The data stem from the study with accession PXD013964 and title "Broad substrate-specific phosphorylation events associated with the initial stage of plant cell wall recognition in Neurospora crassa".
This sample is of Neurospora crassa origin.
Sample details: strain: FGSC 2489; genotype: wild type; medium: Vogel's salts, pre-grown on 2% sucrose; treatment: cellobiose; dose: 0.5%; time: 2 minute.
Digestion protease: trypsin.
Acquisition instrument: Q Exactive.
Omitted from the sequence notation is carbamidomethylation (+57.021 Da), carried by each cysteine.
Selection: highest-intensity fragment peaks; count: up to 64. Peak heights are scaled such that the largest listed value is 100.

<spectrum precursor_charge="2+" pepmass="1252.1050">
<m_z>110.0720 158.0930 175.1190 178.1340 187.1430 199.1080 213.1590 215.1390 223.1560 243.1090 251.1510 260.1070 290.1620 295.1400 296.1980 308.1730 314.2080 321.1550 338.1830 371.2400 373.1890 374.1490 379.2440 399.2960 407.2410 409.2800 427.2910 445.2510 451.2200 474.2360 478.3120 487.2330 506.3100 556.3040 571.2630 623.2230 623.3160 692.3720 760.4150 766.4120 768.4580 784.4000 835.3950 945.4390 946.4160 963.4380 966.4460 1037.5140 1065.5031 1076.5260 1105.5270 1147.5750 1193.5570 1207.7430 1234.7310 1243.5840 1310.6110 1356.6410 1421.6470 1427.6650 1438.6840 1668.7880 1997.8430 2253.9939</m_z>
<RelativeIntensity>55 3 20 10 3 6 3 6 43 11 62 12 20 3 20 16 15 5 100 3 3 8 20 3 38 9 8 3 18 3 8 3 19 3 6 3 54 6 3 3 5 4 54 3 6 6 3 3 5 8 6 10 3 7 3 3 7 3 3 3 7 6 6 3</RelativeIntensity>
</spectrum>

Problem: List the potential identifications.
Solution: HLGVVGECNVQYALQPDGLDYR, 0.99

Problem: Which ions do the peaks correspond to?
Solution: 175.1190 [y1 +R]; 338.1830 [y2 +Y]; 623.3160 [y5 +GLD]; 835.3950 [y7 +PD]; 963.4380 [y8 +Q]; 1076.5260 [y9 +L]; 1147.5750 [y10 +A]; 1438.6840 [y12 +QY]; 251.1510 [b2 +HL]; 308.1730 [b3 +G]; 407.2410 [b4 +V]; 506.3100 [b5 +V]; 692.3720 [b7 +GE]; 966.4460 [b9 +CN]; 1065.5031 [b10 +V]; 1193.5570 [b11 +Q]; 1356.6410 [b12 +Y]; 1427.6650 [b13 +A]; 158.0930 [y1-NH3]; 321.1550 [y2-NH3]; 945.4390 [y8-H2O]; 946.4160 [y8-NH3]; 1421.6470 [y12-NH3]; 290.1620 [b3-H2O]; 223.1560 [a2]; 379.2440 [a4]; 478.3120 [a5]; 1037.5140 [a10]; 1243.5840 [p-NH3++]; 374.1490 [int CNV]; 110.0720 [immonium H]

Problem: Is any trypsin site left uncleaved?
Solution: Zero missed sites.

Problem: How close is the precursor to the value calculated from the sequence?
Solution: Compared with the calculated m/z (1252.1054), the error amounts to -0.3 ppm.

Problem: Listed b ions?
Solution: b2, b3, b4, b5, b7, b9, b10, b11, b12 and b13.

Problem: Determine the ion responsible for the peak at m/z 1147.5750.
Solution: The peak at m/z 1147.5750 belongs to y10, i.e. the last 10 residues (ALQPDGLDYR), charge 1+.